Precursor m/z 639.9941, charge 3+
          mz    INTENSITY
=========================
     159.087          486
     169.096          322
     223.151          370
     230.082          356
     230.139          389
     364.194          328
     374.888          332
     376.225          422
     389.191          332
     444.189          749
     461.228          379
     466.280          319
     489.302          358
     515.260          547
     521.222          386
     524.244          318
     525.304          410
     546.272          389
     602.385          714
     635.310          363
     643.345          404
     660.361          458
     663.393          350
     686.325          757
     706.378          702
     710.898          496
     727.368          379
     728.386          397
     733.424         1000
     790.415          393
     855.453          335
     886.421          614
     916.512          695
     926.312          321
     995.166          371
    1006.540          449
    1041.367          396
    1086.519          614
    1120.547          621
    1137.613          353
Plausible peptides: {"WADAVIAAGGDGTMLLAASK": "90%"}
Mods: none | Elemental formula: C84H136N22O27S | Precursor error: -3.2 ppm | Share of listed intensity explained: 27% | Backbone bonds with an ion: 9 of 19 | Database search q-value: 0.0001 | From protein: NAD kinase 2, mitochondrial (Nadk2, Q1HCL7) | Organism: Rattus norvegicus | Order not shown by the fragments: W1-A4, V5-A7, D11-T13, A17-K20
Peak identities: 733.424 y7+ | 444.189 b4+ | 602.385 y6+ | 1120.547 y12+ | 1006.540 y10+ | 376.225 y4+ | 727.368 b7+ | 489.302 y5+ | 855.453 b9+

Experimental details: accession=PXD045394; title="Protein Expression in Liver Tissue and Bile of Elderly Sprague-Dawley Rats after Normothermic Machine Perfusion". The sample originates from Rattus norvegicus. Recorded for this sample: strain: Sprague-Dawley; material: liver tissue. The enzyme used for digestion was trypsin. Acquired on impact II.